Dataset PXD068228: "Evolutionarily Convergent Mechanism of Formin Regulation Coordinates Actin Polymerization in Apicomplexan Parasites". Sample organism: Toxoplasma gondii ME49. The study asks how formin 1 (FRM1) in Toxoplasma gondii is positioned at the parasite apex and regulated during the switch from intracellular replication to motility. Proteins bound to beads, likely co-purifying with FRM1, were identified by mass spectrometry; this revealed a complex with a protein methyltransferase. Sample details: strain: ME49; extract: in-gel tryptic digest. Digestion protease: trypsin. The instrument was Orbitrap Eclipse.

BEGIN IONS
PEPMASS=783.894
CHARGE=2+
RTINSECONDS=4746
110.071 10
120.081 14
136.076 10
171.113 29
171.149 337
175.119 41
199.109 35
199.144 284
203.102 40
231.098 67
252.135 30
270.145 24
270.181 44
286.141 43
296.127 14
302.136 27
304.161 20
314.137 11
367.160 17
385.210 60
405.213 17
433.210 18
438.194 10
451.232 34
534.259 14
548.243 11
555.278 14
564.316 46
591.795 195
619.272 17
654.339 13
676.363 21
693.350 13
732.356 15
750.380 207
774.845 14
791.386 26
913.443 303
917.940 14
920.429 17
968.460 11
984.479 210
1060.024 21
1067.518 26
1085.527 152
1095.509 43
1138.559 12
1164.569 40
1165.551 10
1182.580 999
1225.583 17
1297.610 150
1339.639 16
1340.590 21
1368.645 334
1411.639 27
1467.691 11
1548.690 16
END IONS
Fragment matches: 175.119: y1 | 304.161: y2 | 451.232: y3 | 564.316: y4 | 693.350: y5 | 750.380: y6 | 913.443: y7 | 984.479: y8 | 1085.527: y9 | 1182.580: y10 | 591.795: y10^2 | 1297.610: y11 | 1368.645: y12 | 199.144: b2 | 270.181: b3 | 385.210: b4 | 654.339: b7 | 1067.518: y9-H2O | 534.259: y9-H2O^2 | 1164.569: y10-H2O | 1165.551: y10-NH3 | 171.149: a2 | 171.113: internal VA | 199.109: internal PT | 252.135: internal PTA-H2O | 270.145: internal PTA | 286.141: internal VAD | 296.127: internal DPT-H2O | 314.137: internal DPT | 433.210: internal PTAY | 619.272: internal PTAYGE | 120.081: F immonium | 136.076: Y immonium
Sequence: VVADPTAYGEIFER
Probability correct: 99%
Formula: C71H107N17O23; Calculated monoisotopic mass: 1565.7726 Da; Explained intensity: 88%; Bonds covered: 12 of 13; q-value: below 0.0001; Measured neutral mass: 1565.773 Da
Probable co-eluting peptide: TEALTTLAHADSAFEDSTLAER/3 at m/z 783.71, with 231.098: b2 | 302.136: b3 | 676.363: y6 | 791.386: y7 | 920.429: y8 | 1340.590: y12 | 1411.639: y13 | 1548.690: y14